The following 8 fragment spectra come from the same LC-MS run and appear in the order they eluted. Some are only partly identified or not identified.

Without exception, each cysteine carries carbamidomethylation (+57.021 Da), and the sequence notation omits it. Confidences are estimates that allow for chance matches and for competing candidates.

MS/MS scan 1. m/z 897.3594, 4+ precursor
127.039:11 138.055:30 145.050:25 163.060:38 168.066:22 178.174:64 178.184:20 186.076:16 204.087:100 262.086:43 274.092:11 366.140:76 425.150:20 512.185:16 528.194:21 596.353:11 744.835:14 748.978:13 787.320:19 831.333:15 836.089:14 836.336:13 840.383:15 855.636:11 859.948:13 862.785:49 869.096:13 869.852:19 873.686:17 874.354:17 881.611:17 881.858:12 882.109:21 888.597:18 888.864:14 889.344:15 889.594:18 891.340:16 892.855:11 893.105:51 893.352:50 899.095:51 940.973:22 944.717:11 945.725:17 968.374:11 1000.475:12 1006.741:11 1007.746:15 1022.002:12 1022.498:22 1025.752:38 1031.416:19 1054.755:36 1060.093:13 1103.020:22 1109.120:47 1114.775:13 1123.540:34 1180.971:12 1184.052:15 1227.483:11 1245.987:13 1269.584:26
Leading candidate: NM[Oxidation]YSGGENVQMN[Deamidated]GDTPHDGGHGGGGHGDCEELQR
Confidence in the match: 30%
Lower-ranked matches: NM[Oxidation]YSGGENVQMNGDTPHDGGHGGGGHGDCEELQ[Deamidated]R (30%); none of these (40%)
The peaks do not settle the modification site.
Precursor neutral mass: 3585.408 Da
Fragment assignments, assuming the first:
127.039 11 n/a
138.055 30 n/a
145.050 25 n/a
163.060 38 n/a
168.066 22 n/a
178.174 64 n/a
178.184 20 n/a
186.076 16 n/a
204.087 100 n/a
262.086 43 b2
274.092 11 n/a
366.140 76 n/a
425.150 20 b3
512.185 16 b4
528.194 21 n/a
596.353 11 n/a
744.835 14 n/a
748.978 13 y22+++
787.320 19 y23+++
831.333 15 n/a
836.089 14 n/a
836.336 13 n/a
840.383 15 n/a
855.636 11 n/a
859.948 13 n/a
862.785 49 n/a
869.096 13 n/a
869.852 19 n/a
873.686 17 y25+++
874.354 17 n/a
881.611 17 n/a
881.858 12 n/a
882.109 21 n/a
888.597 18 n/a
888.864 14 n/a
889.344 15 n/a
889.594 18 n/a
891.340 16 n/a
892.855 11 parent-H2O++++
893.105 51 parent-NH3++++
893.352 50 parent-NH3++++ M+1
899.095 51 n/a
940.973 22 n/a
944.717 11 y27+++
945.725 17 n/a
968.374 11 b9
1000.475 12 n/a
1006.741 11 y29+++
1007.746 15 n/a
1022.002 12 n/a
1022.498 22 n/a
1025.752 38 y30+++
1031.416 19 n/a
1054.755 36 y31+++
1060.093 13 n/a
1103.020 22 n/a
1109.120 47 y32+++
1114.775 13 n/a
1123.540 34 n/a
1180.971 12 n/a
1184.052 15 n/a
1227.483 11 b11
1245.987 13 y24++
1269.584 26 n/a

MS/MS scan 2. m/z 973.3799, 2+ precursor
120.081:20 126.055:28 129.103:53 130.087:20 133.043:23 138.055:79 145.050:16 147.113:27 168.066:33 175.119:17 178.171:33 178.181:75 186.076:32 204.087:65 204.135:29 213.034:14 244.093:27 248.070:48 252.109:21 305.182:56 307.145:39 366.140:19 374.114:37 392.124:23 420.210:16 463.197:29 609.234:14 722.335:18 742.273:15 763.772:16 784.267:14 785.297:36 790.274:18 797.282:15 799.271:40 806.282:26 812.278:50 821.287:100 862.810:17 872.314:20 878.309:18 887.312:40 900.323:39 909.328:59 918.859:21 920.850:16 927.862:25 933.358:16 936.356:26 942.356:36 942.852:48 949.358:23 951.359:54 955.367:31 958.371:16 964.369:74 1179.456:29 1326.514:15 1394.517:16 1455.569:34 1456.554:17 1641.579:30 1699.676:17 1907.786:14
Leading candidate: no peptide assigned
Precursor neutral mass: 1944.745 Da

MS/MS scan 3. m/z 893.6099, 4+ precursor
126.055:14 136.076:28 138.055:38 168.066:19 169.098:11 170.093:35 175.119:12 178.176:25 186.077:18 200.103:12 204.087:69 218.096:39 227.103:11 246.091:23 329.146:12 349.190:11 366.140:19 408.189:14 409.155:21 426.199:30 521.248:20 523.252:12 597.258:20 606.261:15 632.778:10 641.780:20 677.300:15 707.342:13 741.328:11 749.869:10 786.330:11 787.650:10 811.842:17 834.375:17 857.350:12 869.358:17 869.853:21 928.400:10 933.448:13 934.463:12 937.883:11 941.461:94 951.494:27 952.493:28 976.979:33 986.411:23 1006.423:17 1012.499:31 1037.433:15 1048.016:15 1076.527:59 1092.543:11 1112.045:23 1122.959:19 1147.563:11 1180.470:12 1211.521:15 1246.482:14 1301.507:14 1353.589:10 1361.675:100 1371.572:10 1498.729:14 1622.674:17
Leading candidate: NMYSGGENVQMN[Deamidated]GDTPHDGGHGGGGHGDCEELQR selected as M+1
Confidence in the match: 50%
Lower-ranked matches: NMYSGGEN[Deamidated]VQMN[Deamidated]GDTPHDGGHGGGGHGDCEELQR (20%); NMYSGGENVQ[Deamidated]MN[Deamidated]GDTPHDGGHGGGGHGDCEELQR (10%); none of these (20%)
Precursor neutral mass: 3570.410 Da (M+1 peak)
Fragment assignments, assuming the first:
126.055 14 n/a
136.076 28 imm. Y
138.055 38 n/a
168.066 19 n/a
169.098 11 n/a
170.093 35 n/a
175.119 12 y1
178.176 25 n/a
186.077 18 n/a
200.103 12 n/a
204.087 69 n/a
218.096 39 a2
227.103 11 n/a
246.091 23 b2
329.146 12 n/a
349.190 11 n/a
366.140 19 n/a
408.189 14 n/a
409.155 21 b3
426.199 30 n/a
521.248 20 n/a
523.252 12 n/a
597.258 20 n/a
606.261 15 n/a
632.778 10 n/a
641.780 20 n/a
677.300 15 n/a
707.342 13 n/a
741.328 11 n/a
749.869 10 n/a
786.330 11 n/a
787.650 10 n/a
811.842 17 y16++
834.375 17 y6
857.350 12 n/a
869.358 17 y17++
869.853 21 y17++ M+1
928.400 10 n/a
933.448 13 n/a
934.463 12 n/a
937.883 11 y18++
941.461 94 n/a
951.494 27 n/a
952.493 28 n/a
976.979 33 n/a
986.411 23 y19++
1006.423 17 y8
1012.499 31 n/a
1037.433 15 n/a
1048.016 15 n/a
1076.527 59 n/a
1092.543 11 n/a
1112.045 23 n/a
1122.959 19 y22++
1147.563 11 n/a
1180.470 12 y23++
1211.521 15 n/a
1246.482 14 n/a
1301.507 14 y25-NH3++
1353.589 10 n/a
1361.675 100 n/a
1371.572 10 y13
1498.729 14 n/a
1622.674 17 y16

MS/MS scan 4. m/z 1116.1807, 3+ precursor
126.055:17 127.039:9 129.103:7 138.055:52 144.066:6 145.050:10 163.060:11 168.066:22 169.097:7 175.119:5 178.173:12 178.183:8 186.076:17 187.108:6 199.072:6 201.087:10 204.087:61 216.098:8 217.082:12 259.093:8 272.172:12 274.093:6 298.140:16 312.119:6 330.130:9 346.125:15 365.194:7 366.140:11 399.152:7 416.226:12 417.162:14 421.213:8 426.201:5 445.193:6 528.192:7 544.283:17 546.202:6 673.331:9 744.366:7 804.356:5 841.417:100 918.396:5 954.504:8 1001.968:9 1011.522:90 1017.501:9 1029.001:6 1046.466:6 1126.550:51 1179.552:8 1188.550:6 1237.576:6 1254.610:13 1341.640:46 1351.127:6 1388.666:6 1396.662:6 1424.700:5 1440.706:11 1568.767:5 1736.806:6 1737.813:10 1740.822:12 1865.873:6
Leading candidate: VSEEAESQQWDTSKGDQVSQN[Deamidated]GLPAEQGSPR selected as M+1
Confidence in the match: 90%
Mods: deamidation on N21
Calculated mass: 3344.5029 Da
Source protein: Spectrin beta chain, non-erythrocytic 1 (Sptbn1, Q62261)
Taxon: Mus musculus
Precursor neutral mass: 3345.520 Da (M+1 peak)
Residues whose order the peaks leave open: V1-S2, A5-E6, S7-Q9, W10-D11, T12-K14, G15-D16, G28-S29
Fragment assignments:
126.055 17 n/a
127.039 9 n/a
129.103 7 n/a
138.055 52 n/a
144.066 6 n/a
145.050 10 n/a
163.060 11 n/a
168.066 22 n/a
169.097 7 b2-H2O
175.119 5 y1
178.173 12 n/a
178.183 8 n/a
186.076 17 n/a
187.108 6 b2
199.072 6 internal SE-H2O
201.087 10 internal EA
204.087 61 n/a
216.098 8 internal SQ
217.082 12 internal SE
259.093 8 internal EE
272.172 12 y2
274.093 6 n/a
298.140 16 b3-H2O
312.119 6 internal EEA-H2O
330.130 9 internal EEA
346.125 15 internal SEE
365.194 7 n/a
366.140 11 n/a
399.152 7 n/a
416.226 12 y4
417.162 14 internal SEEA
421.213 8 y8++
426.201 5 internal PAEQ
445.193 6 b4
528.192 7 n/a
544.283 17 y5
546.202 6 n/a
673.331 9 y6
744.366 7 y7
804.356 5 n/a
841.417 100 y8
918.396 5 n/a
954.504 8 y9
1001.968 9 n/a
1011.522 90 y10
1017.501 9 n/a
1029.001 6 y20++
1046.466 6 b19++
1126.550 51 y11
1179.552 8 y22++
1188.550 6 n/a
1237.576 6 y12-NH3
1254.610 13 y12
1341.640 46 y13
1351.127 6 y25++
1388.666 6 n/a
1396.662 6 n/a
1424.700 5 n/a
1440.706 11 y14
1568.767 5 y15
1736.806 6 n/a
1737.813 10 n/a
1740.822 12 y17
1865.873 6 n/a

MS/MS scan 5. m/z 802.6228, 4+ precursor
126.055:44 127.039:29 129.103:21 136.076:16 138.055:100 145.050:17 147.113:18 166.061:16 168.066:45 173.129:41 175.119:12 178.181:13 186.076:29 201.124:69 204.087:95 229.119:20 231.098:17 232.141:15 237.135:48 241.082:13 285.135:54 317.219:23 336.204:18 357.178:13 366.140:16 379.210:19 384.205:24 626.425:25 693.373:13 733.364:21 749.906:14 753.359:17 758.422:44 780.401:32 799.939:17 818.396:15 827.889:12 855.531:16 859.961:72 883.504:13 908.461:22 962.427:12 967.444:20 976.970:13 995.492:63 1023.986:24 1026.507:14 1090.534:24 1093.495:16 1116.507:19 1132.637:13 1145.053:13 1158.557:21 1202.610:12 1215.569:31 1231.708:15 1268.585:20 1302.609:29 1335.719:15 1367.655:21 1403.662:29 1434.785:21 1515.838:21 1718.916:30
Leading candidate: EESSGEGSGVEILANRPYTDGPGGN[Deamidated]GQYTHK
Confidence in the match: 55%
Lower-ranked matches: none of these (45%)
Precursor neutral mass: 3206.462 Da
Fragment assignments:
126.055 44 n/a
127.039 29 n/a
129.103 21 y1-H2O
136.076 16 imm. Y
138.055 100 n/a
145.050 17 n/a
147.113 18 y1
166.061 16 n/a
168.066 45 n/a
173.129 41 n/a
175.119 12 n/a
178.181 13 n/a
186.076 29 n/a
201.124 69 n/a
204.087 95 n/a
229.119 20 n/a
231.098 17 a2
232.141 15 n/a
237.135 48 n/a
241.082 13 b2-H2O
285.135 54 n/a
317.219 23 n/a
336.204 18 n/a
357.178 13 n/a
366.140 16 n/a
379.210 19 n/a
384.205 24 n/a
626.425 25 n/a
693.373 13 n/a
733.364 21 y6
749.906 14 n/a
753.359 17 n/a
758.422 44 n/a
780.401 32 n/a
799.939 17 n/a
818.396 15 n/a
827.889 12 n/a
855.531 16 n/a
859.961 72 n/a
883.504 13 n/a
908.461 22 n/a
962.427 12 y9
967.444 20 y18++
976.970 13 n/a
995.492 63 n/a
1023.986 24 y19++
1026.507 14 n/a
1090.534 24 n/a
1093.495 16 n/a
1116.507 19 y11
1132.637 13 n/a
1145.053 13 y21++
1158.557 21 n/a
1202.610 12 n/a
1215.569 31 n/a
1231.708 15 n/a
1268.585 20 n/a
1302.609 29 n/a
1335.719 15 n/a
1367.655 21 n/a
1403.662 29 n/a
1434.785 21 n/a
1515.838 21 n/a
1718.916 30 n/a

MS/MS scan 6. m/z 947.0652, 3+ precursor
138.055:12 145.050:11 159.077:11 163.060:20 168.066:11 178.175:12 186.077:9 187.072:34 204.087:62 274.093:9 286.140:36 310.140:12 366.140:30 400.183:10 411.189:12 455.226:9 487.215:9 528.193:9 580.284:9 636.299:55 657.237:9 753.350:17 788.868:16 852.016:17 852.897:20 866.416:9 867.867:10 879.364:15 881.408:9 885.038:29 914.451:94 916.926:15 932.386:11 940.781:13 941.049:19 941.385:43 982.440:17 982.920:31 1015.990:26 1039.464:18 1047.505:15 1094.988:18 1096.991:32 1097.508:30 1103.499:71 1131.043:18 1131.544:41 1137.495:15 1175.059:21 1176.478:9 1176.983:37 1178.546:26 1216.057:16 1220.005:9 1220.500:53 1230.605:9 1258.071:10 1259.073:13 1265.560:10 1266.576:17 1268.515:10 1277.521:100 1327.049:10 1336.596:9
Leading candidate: DAVNSCDITEYCTGDSGQCPPN[Deamidated]LHK
Confidence in the match: 70%
Lower-ranked matches: DAVNSCDITEYCTGDSGQ[Deamidated]CPPNLHK (5%); none of these (25%)
The peaks do not settle the modification site.
Precursor neutral mass: 2838.174 Da
Fragment assignments, assuming the first:
138.055 12 n/a
145.050 11 n/a
159.077 11 a2
163.060 20 n/a
168.066 11 n/a
178.175 12 n/a
186.077 9 n/a
187.072 34 b2
204.087 62 n/a
274.093 9 n/a
286.140 36 b3
310.140 12 internal PPN[Deamidated]
366.140 30 n/a
400.183 10 b4
411.189 12 n/a
455.226 9 n/a
487.215 9 b5
528.193 9 n/a
580.284 9 n/a
636.299 55 n/a
657.237 9 n/a
753.350 17 n/a
788.868 16 n/a
852.016 17 y22+++
852.897 20 n/a
866.416 9 y7
867.867 10 y15++
879.364 15 n/a
881.408 9 n/a
885.038 29 y23+++
914.451 94 n/a
916.926 15 n/a
932.386 11 y16++
940.781 13 n/a
941.049 19 parent-H2O+++
941.385 43 parent-NH3+++
982.440 17 n/a
982.920 31 y17++
1015.990 26 n/a
1039.464 18 n/a
1047.505 15 n/a
1094.988 18 n/a
1096.991 32 n/a
1097.508 30 n/a
1103.499 71 n/a
1131.043 18 n/a
1131.544 41 n/a
1137.495 15 n/a
1175.059 21 n/a
1176.478 9 n/a
1176.983 37 y20++
1178.546 26 n/a
1216.057 16 n/a
1220.005 9 n/a
1220.500 53 y21++
1230.605 9 n/a
1258.071 10 n/a
1259.073 13 n/a
1265.560 10 n/a
1266.576 17 n/a
1268.515 10 b11
1277.521 100 y22++
1327.049 10 y23++
1336.596 9 n/a

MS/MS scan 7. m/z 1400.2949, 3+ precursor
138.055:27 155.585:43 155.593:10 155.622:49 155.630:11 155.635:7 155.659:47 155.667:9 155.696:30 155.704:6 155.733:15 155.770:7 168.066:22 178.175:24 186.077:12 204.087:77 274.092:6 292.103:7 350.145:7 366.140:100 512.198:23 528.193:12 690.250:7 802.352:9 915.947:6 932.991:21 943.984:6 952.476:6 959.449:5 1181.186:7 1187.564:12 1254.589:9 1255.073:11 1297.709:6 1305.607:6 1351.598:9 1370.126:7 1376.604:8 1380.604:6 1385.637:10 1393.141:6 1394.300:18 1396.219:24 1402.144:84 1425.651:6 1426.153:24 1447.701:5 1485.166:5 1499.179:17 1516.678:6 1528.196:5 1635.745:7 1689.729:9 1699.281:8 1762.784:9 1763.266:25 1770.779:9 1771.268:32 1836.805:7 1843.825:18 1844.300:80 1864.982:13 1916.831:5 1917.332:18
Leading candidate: unknown
Precursor neutral mass: 4197.863 Da

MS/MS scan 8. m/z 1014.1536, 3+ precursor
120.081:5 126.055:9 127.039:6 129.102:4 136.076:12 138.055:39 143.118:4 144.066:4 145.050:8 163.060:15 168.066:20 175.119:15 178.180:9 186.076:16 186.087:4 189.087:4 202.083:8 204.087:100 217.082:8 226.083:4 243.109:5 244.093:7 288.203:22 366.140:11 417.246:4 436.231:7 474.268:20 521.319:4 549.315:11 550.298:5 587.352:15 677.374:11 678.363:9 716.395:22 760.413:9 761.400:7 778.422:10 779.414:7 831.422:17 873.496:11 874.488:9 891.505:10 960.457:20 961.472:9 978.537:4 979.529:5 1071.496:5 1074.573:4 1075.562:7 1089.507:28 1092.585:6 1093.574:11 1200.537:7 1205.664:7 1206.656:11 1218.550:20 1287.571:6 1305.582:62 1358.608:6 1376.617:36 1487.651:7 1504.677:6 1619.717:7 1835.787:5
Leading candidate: AVQHLQTISNLSEN[Deamidated]QASEEEDELGELR
Confidence in the match: 90%
Mods: deamidation on N14
Calculated mass: 3039.4269 Da
Source protein: Protein phosphatase 1 regulatory subunit 1B (Ppp1r1b, Q60829)
Taxon: Mus musculus
Precursor neutral mass: 3039.439 Da
Residues whose order the peaks leave open: A1-H4, S12-E13
Fragment assignments:
120.081 5 n/a
126.055 9 n/a
127.039 6 n/a
129.102 4 n/a
136.076 12 n/a
138.055 39 n/a
143.118 4 a2
144.066 4 n/a
145.050 8 n/a
163.060 15 n/a
168.066 20 n/a
175.119 15 y1
178.180 9 n/a
186.076 16 n/a
186.087 4 n/a
189.087 4 internal SE-CO
202.083 8 internal SN
204.087 100 n/a
217.082 8 internal SE
226.083 4 n/a
243.109 5 n/a
244.093 7 internal N[Deamidated]Q
288.203 22 y2
366.140 11 n/a
417.246 4 y3
436.231 7 b4
474.268 20 y4
521.319 4 a5
549.315 11 b5
550.298 5 n/a
587.352 15 y5
677.374 11 b6
678.363 9 n/a
716.395 22 y6
760.413 9 b7-H2O
761.400 7 b7-NH3
778.422 10 b7
779.414 7 n/a
831.422 17 y7
873.496 11 b8-H2O
874.488 9 n/a
891.505 10 b8
960.457 20 y8
961.472 9 n/a
978.537 4 b9
979.529 5 n/a
1071.496 5 y9-H2O
1074.573 4 b10-H2O
1075.562 7 b10-NH3
1089.507 28 y9
1092.585 6 b10
1093.574 11 n/a
1200.537 7 y10-H2O
1205.664 7 b11
1206.656 11 n/a
1218.550 20 y10
1287.571 6 y11-H2O
1305.582 62 y11
1358.608 6 y12-H2O
1376.617 36 y12
1487.651 7 y13-NH3
1504.677 6 y13
1619.717 7 y14
1835.787 5 y16

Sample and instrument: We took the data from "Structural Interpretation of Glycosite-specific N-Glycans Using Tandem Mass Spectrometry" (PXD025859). The study develops StrucGP, an algorithm for interpreting site-specific N-glycan structures on intact glycopeptides from tandem mass spectra. Intact glycopeptides from mouse brain, Drosophila cells and a mixture of four standard glycoproteins were analysed, using different combinations of desalting and enrichment columns and exoglycosidase digestions (sialidase, fucosidase, hexosaminidase, galactosidase) to validate the structure assignments. Experimental condition: organism: Mus musculus; material: brain; treatment: hexosaminidase. Digest: trypsin. These are HCD spectra acquired on Orbitrap Fusion Lumos.